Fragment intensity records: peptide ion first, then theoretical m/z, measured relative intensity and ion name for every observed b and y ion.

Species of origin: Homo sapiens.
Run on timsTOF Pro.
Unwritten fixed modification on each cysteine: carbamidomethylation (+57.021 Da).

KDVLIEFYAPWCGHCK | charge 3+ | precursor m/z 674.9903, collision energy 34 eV
244.129:0.112 <b2>
307.143:0.126 <y2>
343.198:0.187 <b3>
349.708:0.297 <b6 2+>
423.242:0.133 <b7 2+>
424.171:0.206 <y6 2+>
444.202:0.171 <y3>
456.282:0.180 <b4>
472.697:0.596 <y7 2+>
501.224:0.395 <y4>
508.215:0.526 <y8 2+>
540.292:0.287 <b9 2+>
569.366:0.325 <b5>
589.747:0.154 <y9 2+>
661.254:0.977 <y5>
663.281:0.054 <y10 2+>
698.408:0.687 <b6>
727.803:0.217 <y11 2+>
840.887:0.171 <y13 2+>
845.477:0.738 <b7>
847.334:0.327 <y6>
858.914:0.126 <b14 2+>
890.421:0.096 <y14 2+>
938.929:0.023 <b15 2+>
944.387:1.000 <y7>
947.934:0.047 <y15 2+>
1008.540:0.390 <b8>
1015.424:0.271 <y8>
1079.577:0.150 <b9>
1178.487:0.112 <y9>

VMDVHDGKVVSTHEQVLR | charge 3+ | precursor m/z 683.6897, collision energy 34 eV
288.203:0.301 <y2>
346.143:0.522 <b3>
391.219:1.000 <y6 2+>
441.743:0.230 <y7 2+>
485.259:0.425 <y8 2+>
491.245:0.097 <b9 2+>
515.330:0.504 <y4>
534.793:0.558 <y9 2+>
540.779:0.407 <b10 2+>
582.270:0.664 <b5>
644.373:0.496 <y5>
676.886:0.336 <y12 2+>
703.348:0.345 <b13 2+>
734.399:0.248 <y13 2+>
781.432:0.522 <y6>
802.929:0.761 <y14 2+>
882.479:0.089 <y7>
909.977:0.372 <y16 2+>
969.511:0.265 <y8>
975.497:0.089 <y17 2+>

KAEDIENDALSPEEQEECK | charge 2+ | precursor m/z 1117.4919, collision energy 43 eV
444.209:0.308 <b4>
557.293:1.000 <b5>
686.336:0.692 <b6>
915.405:0.256 <b8>
1048.425:0.372 <y8>
1099.527:0.680 <b10>
1186.559:0.333 <b11>
1248.541:0.192 <y10>

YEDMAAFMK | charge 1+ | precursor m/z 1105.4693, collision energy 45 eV
293.113:0.076 <b2>
408.140:0.333 <b3>
425.222:0.576 <y3>
496.259:1.000 <y4>
539.181:0.091 <b4>
567.296:0.189 <y5>
610.218:0.356 <b5>
681.255:0.379 <b6>
698.336:0.742 <y6>
813.363:0.159 <y7>
828.323:0.477 <b7>
942.406:0.083 <y8>
959.364:0.295 <b8>

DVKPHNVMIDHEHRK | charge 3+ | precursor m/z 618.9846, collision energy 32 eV
285.161:0.286 <y4 2+>
303.214:0.147 <y2>
346.180:0.433 <b6 2+>
353.691:0.318 <y5 2+>
395.714:0.392 <b7 2+>
411.204:0.120 <y6 2+>
440.273:0.760 <y3>
517.776:0.092 <b9 2+>
569.315:0.341 <y4>
575.290:0.244 <b10 2+>
577.309:0.267 <b5>
639.822:0.521 <y10 2+>
643.819:0.212 <b11 2+>
691.352:0.281 <b6>
706.374:0.143 <y5>
708.340:0.106 <b12 2+>
708.352:0.709 <y11 2+>
756.878:1.000 <y12 2+>
776.870:0.046 <b13 2+>
790.421:0.327 <b7>
820.926:0.051 <y13 2+>
821.401:0.419 <y6>
854.920:0.115 <b14 2+>
921.461:0.189 <b8>
934.485:0.341 <y7>
1034.545:0.046 <b9>
1065.526:0.198 <y8>
1149.572:0.046 <b10>
1164.594:0.046 <y9>

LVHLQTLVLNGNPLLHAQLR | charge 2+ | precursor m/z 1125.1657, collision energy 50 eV
350.219:0.536 <b3>
416.262:0.690 <y3>
463.303:0.405 <b4>
487.299:0.131 <y4>
591.361:0.512 <b5>
624.358:0.643 <y5>
692.409:0.310 <b6>
737.442:1.000 <y6>
805.493:0.131 <b7>
850.526:0.476 <y7>
904.561:0.631 <b8>
947.578:0.583 <y8>
1017.646:0.250 <b9>
1061.621:0.417 <y9>
1118.643:0.322 <y10>
1131.688:0.524 <b10>
1232.686:0.476 <y11>
1302.753:0.667 <b12>

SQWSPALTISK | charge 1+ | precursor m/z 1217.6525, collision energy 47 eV
402.177:0.172 <b3>
448.277:0.431 <y4>
489.209:0.207 <b4>
561.361:0.672 <y5>
586.262:0.414 <b5>
657.299:0.483 <b6>
729.451:1.000 <y7>
770.383:0.552 <b7>
816.483:0.828 <y8>
984.515:0.414 <b9>

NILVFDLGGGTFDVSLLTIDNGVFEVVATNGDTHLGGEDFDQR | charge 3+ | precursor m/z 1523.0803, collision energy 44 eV
303.178:0.433 <y2>
341.218:0.260 <b3>
440.287:0.096 <b4>
587.355:0.433 <b5>
680.300:0.240 <y5>
702.382:0.356 <b6>
815.466:0.221 <b7>
866.880:0.625 <y16 2+>
872.488:0.442 <b8>
916.414:0.769 <y17 2+>
929.509:0.096 <b9>
986.531:0.260 <b10>
1087.578:0.269 <b11>
1104.004:1.000 <y20 2+>
1403.649:0.115 <y26 2+>

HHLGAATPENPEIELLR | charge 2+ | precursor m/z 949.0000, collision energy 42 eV
275.125:0.769 <b2>
388.209:0.603 <b3>
445.231:0.449 <b4>
516.268:0.667 <b5>
530.330:0.654 <y4>
587.305:0.551 <b6>
643.414:0.628 <y5>
688.353:0.461 <b7>
772.456:0.128 <y6>
785.405:0.551 <b8>
869.509:0.346 <y7>
914.448:1.000 <b9>
983.552:0.641 <y8>
1028.491:0.603 <b10>
1112.595:0.295 <y9>
1209.647:0.923 <y10>
1310.695:0.321 <y11>
1622.875:0.128 <y15>

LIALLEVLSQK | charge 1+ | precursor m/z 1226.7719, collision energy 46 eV
362.203:0.778 <y3>
411.297:0.514 <b4>
475.287:0.806 <y4>
524.381:0.625 <b5>
574.356:0.500 <y5>
653.423:1.000 <b6>
703.398:0.403 <y6>
752.492:0.667 <b7>
816.483:0.889 <y7>
865.576:0.958 <b8>
929.567:0.833 <y8>
952.608:0.278 <b9>
1000.604:0.153 <y9>
1080.666:0.181 <b10>